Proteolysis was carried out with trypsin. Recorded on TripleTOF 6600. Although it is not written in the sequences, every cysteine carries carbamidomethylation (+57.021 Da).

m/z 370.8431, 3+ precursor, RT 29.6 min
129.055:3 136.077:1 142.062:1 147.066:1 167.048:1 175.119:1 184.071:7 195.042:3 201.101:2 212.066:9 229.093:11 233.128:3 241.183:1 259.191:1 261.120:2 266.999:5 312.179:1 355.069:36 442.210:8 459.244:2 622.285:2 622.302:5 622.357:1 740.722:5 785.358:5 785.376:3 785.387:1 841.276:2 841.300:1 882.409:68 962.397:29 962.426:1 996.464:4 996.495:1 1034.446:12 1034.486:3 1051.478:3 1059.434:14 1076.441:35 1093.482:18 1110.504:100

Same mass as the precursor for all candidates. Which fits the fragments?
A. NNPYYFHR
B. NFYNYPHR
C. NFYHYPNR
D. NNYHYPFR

A

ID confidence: 99%
Assignments: 1110.50 p, 882.41 y6, 229.09 b2, 212.07 b2-NH3, 622.30 y4, 996.46 y7, 785.38 y5, 459.24 y3, 201.10 a2, 175.12 y1, 136.08 Imm-Y, 312.18 y2